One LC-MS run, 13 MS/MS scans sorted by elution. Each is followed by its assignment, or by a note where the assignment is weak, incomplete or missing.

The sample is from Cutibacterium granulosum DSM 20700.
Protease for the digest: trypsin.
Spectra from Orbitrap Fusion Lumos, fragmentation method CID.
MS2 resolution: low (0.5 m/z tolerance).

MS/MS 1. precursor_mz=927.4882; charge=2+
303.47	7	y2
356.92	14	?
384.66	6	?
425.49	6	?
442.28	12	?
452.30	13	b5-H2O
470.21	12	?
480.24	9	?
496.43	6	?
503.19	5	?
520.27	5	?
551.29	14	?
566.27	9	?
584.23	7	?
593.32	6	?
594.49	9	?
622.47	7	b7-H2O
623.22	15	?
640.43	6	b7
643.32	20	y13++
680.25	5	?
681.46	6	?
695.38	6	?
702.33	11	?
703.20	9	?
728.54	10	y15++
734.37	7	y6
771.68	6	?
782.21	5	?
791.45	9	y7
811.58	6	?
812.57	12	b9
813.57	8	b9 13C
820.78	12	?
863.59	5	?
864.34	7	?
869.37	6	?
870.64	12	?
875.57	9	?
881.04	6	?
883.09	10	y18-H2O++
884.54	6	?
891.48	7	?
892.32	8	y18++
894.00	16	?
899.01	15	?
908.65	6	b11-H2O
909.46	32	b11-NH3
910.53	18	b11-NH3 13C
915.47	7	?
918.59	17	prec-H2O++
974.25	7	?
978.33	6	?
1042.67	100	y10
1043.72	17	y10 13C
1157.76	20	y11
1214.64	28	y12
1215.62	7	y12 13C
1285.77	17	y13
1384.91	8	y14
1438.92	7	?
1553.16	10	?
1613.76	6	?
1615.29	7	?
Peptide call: ATILAVAGN(+0.98)GGHGC(+57.02)ASIKR (0.98)

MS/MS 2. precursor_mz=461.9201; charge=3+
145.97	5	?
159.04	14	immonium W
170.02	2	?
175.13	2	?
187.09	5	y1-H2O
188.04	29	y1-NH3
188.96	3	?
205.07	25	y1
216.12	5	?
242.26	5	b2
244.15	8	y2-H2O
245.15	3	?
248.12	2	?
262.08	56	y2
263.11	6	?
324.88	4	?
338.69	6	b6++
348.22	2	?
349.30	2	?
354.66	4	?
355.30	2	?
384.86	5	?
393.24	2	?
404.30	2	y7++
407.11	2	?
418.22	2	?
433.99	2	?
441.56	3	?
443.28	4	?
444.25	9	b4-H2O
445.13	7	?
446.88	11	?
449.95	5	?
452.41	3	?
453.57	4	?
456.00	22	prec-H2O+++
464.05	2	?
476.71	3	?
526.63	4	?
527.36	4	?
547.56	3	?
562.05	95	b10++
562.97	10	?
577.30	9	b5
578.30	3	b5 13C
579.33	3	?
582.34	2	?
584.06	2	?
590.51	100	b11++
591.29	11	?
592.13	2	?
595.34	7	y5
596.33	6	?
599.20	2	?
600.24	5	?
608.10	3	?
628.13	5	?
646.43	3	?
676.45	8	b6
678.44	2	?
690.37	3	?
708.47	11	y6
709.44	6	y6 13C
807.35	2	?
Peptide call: LKGYDVLHPVGW (0.99)

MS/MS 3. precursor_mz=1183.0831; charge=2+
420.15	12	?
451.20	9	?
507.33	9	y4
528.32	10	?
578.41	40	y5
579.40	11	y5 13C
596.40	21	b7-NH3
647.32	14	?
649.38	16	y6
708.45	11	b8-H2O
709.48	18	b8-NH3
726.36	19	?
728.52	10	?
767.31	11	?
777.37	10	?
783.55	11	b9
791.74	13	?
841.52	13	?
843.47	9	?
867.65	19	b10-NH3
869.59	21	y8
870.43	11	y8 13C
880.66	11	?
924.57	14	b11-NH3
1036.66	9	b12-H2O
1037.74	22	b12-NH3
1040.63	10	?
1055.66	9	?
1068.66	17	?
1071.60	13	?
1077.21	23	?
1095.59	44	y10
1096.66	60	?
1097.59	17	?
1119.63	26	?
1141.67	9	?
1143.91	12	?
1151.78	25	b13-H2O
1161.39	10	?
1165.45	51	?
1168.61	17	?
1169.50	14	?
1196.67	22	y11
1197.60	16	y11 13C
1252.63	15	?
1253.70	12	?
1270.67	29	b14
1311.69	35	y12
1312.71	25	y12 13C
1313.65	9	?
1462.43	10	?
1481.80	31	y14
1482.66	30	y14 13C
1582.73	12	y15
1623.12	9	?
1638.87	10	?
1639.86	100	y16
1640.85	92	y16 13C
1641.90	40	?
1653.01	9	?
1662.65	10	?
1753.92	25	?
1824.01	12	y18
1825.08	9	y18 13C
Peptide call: VNLGGTAIGTGIN(+0.98)TPEGYAATAC(+57.02)R (0.85)

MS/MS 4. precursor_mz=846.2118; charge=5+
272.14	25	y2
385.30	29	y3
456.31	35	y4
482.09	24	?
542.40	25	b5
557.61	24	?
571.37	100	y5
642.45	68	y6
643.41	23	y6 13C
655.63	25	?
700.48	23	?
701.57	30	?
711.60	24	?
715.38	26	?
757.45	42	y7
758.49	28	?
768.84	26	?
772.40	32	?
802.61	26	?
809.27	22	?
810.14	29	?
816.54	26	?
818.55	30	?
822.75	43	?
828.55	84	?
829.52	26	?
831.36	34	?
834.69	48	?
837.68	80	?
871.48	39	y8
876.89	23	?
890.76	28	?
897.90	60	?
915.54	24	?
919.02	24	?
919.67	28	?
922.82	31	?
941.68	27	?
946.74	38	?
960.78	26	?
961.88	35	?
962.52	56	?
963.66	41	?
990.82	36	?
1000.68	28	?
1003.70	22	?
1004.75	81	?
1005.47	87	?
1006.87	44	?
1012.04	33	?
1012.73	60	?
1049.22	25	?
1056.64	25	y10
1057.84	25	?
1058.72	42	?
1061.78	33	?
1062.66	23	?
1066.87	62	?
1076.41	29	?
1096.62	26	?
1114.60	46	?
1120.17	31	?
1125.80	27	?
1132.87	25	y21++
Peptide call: IVDVDPHTVAHDGPELHMPTARPDWIDGVNANDAN(+0.98)ALPR (0.85)

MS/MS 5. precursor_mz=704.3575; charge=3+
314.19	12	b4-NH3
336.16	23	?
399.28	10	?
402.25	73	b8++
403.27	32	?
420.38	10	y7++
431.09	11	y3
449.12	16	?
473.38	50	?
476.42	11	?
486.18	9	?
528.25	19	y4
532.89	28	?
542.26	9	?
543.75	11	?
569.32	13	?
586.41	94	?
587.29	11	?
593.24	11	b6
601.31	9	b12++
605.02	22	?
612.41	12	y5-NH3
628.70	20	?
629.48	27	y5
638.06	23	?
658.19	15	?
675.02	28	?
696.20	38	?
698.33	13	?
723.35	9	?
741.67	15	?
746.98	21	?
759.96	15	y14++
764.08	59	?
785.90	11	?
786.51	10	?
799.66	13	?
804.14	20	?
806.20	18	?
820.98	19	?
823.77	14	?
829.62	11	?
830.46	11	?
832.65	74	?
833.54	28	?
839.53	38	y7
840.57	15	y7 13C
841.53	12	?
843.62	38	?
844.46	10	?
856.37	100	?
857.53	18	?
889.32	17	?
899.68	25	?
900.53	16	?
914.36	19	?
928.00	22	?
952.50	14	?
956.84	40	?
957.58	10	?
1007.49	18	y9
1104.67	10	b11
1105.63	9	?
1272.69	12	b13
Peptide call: TGN(+0.98)GFDPLTEAPAPITPQQR (0.60)

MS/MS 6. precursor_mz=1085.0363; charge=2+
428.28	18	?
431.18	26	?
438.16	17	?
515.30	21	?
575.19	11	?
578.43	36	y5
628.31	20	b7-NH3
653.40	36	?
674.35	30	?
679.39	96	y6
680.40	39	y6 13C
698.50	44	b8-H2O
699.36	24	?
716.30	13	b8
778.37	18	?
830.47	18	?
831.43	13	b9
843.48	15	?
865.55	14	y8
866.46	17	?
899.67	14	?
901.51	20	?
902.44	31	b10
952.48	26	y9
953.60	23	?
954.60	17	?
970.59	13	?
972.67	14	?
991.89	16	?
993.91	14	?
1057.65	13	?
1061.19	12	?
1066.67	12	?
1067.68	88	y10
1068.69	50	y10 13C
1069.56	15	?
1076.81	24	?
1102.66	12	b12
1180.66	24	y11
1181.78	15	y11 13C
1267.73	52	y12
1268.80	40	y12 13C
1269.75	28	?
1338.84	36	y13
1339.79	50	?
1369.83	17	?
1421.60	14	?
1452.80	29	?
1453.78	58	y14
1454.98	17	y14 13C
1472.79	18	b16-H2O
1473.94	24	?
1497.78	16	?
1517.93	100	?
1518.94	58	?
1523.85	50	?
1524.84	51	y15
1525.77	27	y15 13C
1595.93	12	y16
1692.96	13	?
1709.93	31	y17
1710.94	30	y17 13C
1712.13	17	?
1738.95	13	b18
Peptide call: ALSGMNAAN(+0.98)ASIDSSVTFGNLK (0.90)

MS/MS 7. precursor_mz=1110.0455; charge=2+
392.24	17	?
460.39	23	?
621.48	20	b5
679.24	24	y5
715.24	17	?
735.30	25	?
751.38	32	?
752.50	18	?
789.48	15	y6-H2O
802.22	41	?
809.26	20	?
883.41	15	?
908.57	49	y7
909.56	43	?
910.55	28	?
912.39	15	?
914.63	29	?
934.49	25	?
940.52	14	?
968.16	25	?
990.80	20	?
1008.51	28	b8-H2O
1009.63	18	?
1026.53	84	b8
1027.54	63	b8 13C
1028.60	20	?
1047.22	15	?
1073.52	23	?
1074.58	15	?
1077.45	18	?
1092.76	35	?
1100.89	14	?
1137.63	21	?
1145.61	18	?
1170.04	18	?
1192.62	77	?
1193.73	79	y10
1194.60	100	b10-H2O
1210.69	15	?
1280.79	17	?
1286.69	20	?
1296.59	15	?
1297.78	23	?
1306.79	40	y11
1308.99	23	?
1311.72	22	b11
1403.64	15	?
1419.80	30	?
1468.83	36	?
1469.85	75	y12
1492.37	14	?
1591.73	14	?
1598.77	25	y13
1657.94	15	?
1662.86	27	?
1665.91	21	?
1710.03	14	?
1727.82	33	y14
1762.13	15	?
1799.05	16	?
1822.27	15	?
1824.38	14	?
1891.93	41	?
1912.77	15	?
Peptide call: KAEYEEYLGQ(+0.98)VTQFELDR (0.30); else KAEYEEYLGQVTQ(+0.98)FELDR (0.10)

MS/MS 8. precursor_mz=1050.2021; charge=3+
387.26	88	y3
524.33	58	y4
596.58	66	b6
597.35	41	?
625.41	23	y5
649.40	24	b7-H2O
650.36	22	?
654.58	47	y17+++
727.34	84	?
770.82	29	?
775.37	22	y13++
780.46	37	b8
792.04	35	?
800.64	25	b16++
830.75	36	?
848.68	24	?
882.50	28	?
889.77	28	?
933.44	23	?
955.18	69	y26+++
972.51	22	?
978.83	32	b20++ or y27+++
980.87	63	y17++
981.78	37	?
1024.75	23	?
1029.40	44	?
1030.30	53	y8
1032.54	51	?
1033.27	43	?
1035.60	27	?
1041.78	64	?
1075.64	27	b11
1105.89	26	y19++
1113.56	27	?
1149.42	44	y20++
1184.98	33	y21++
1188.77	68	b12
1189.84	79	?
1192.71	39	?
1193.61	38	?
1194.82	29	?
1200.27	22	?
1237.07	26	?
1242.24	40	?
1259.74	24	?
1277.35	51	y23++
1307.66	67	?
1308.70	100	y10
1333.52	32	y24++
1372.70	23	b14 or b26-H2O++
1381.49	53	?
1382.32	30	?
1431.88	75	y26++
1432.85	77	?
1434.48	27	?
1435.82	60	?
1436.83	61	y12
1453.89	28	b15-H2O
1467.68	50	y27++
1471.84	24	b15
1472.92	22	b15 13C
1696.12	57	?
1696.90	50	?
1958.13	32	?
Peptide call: SQAPVLAIASHIPSVQIGAN(+0.98)YFQ(+0.98)ETHPDR (0.50); else SQAPVLAIASHIPSVQ(+0.98)IGAN(+0.98)YFQETHPDR (0.15)

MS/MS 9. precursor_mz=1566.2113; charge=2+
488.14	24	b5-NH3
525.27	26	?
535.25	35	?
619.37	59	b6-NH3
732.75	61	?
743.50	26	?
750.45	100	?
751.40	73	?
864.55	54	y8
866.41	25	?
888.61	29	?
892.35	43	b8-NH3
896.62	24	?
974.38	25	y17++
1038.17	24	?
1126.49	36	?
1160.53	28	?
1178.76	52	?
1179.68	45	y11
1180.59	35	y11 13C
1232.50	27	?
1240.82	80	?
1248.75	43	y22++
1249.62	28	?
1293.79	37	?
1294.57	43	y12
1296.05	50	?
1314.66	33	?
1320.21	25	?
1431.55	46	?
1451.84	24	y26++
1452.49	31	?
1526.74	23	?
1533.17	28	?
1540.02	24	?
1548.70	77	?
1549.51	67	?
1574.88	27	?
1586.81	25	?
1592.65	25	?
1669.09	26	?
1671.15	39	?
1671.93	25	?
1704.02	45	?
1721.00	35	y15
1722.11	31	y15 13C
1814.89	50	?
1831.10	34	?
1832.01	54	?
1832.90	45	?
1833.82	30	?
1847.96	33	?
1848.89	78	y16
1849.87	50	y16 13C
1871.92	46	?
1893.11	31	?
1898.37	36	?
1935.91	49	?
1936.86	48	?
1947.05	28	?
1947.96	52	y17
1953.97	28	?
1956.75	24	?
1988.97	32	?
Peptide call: QTGFAMLC(+57.02)SSTVQEC(+57.02)HDMALIAQ(+0.98)TATMK (0.75)

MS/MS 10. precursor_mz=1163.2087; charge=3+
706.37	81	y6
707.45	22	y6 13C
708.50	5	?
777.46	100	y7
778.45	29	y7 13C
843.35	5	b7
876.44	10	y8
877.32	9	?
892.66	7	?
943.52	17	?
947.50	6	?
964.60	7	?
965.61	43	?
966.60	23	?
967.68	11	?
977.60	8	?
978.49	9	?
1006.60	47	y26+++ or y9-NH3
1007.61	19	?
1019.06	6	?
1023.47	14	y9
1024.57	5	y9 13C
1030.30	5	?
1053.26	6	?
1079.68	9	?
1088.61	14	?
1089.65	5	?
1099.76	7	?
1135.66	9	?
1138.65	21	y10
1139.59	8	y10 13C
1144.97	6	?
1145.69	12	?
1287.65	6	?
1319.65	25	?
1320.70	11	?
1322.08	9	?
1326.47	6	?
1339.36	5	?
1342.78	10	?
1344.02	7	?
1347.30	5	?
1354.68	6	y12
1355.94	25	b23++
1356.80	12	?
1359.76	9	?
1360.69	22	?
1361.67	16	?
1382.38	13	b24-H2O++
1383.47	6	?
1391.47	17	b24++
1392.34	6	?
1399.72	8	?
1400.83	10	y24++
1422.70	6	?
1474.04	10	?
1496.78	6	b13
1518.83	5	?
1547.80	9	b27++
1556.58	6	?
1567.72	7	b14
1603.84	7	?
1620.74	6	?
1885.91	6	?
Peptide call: MNPQESRPSQLDIASWEYSEDFVAPSEAFR isolated at M+1 (0.90)

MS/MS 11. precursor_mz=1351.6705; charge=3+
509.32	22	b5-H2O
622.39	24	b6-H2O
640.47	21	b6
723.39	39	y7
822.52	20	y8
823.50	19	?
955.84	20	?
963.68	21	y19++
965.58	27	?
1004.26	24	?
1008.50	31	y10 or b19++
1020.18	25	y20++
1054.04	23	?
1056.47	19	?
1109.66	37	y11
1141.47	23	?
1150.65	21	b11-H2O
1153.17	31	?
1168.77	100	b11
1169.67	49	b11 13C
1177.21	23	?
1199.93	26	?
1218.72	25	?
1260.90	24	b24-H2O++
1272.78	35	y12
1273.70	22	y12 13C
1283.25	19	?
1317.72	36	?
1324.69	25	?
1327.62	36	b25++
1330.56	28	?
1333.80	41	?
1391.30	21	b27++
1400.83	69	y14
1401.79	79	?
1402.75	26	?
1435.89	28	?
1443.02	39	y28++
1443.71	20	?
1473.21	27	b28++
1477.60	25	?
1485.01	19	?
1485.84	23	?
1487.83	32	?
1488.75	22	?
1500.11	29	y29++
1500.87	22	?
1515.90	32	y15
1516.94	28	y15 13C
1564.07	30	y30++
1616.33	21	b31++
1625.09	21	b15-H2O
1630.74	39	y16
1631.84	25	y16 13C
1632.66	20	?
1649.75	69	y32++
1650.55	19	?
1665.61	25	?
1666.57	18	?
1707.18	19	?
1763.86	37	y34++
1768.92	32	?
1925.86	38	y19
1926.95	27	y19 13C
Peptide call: SVQVLIDGDKLPITYGAQ(+0.98)DISAHDDGAYTGEVSGTMLSK (0.50)

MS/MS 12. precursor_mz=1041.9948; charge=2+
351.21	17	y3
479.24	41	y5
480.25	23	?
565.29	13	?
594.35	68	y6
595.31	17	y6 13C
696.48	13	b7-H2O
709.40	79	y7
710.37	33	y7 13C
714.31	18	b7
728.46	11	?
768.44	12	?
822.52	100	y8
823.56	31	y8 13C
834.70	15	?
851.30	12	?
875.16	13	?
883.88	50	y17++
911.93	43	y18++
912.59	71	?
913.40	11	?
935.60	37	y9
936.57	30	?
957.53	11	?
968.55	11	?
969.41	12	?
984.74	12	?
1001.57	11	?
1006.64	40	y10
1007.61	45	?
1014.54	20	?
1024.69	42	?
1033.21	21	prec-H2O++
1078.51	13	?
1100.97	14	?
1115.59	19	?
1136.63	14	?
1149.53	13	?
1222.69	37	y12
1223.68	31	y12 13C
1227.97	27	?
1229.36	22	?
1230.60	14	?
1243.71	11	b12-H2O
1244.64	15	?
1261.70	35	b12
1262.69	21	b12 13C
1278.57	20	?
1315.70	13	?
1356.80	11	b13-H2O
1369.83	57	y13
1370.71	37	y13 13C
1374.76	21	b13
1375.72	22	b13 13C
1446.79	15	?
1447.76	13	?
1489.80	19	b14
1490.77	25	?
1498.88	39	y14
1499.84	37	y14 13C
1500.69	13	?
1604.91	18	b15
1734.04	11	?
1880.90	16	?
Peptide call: MEGPGLEFSEAIIDN(+0.98)GAFGK (0.95)

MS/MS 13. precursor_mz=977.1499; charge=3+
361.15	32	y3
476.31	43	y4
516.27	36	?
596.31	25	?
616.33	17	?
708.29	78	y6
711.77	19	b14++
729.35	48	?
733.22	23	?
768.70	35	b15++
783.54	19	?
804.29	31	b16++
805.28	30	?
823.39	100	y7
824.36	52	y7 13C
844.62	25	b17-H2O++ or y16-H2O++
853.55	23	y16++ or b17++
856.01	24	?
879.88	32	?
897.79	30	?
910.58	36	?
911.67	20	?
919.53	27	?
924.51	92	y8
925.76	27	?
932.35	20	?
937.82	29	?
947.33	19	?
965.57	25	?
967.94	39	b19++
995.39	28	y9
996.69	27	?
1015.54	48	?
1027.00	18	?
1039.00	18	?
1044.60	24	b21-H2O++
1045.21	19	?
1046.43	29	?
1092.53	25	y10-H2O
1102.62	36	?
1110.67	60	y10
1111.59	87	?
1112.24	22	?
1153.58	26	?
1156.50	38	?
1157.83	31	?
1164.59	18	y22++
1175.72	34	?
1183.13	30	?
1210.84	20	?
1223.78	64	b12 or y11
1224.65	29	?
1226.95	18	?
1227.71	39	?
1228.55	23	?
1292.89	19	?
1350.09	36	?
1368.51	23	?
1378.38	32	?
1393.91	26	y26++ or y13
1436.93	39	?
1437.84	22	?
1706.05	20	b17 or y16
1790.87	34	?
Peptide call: AAVEETIHTGLTQALAVLDATDMTDEGR isolated at M+1 (0.65); else AAVEETIHTGLTQ(+0.98)ALAVLDATDMTDEGR (0.05)